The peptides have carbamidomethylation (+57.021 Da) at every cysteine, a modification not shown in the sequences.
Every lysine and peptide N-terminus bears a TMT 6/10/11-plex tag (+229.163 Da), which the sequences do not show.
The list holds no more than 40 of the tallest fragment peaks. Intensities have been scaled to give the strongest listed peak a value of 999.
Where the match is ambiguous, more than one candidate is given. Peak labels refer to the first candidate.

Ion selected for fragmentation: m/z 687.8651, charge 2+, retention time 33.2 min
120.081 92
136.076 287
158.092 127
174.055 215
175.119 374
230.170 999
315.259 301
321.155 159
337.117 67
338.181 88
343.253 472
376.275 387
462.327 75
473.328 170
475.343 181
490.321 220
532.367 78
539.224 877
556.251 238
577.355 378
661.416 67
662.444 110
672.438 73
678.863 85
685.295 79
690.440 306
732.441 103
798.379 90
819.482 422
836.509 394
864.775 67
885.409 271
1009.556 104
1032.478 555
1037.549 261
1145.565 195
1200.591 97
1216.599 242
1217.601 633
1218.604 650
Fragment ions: {"120.081": "Imm-F", "136.076": "Imm-Y", "158.092": "y1-NH3", "175.119": "y1", "230.170": "whole tag", "315.259": "a1", "321.155": "y2-NH3", "338.181": "y2", "343.253": "b1", "462.327": "a2", "490.321": "b2", "539.224": "y3-NH3", "556.251": "y3", "577.355": "b3", "662.444": "a4", "678.863": "parent-H2O++", "685.295": "y4", "690.440": "b4", "798.379": "y5", "819.482": "b5", "885.409": "y6", "1009.556": "a6", "1032.478": "y7", "1037.549": "b6"}
Top hit: LFSIEW[Dioxidation]YR (90%)
PTMs: dioxidation on W6; Precursor error: -1.9 ppm; Bond coverage: 7 of 7; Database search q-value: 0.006; Neutral mass: 1373.716 Da

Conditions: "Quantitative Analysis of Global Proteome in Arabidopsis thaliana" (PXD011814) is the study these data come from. Sample source (organism): Arabidopsis thaliana. Sample conditions: material: seedling. The digest was prepared with trypsin. Mass spectrometer Q Exactive, fragmentation HCD.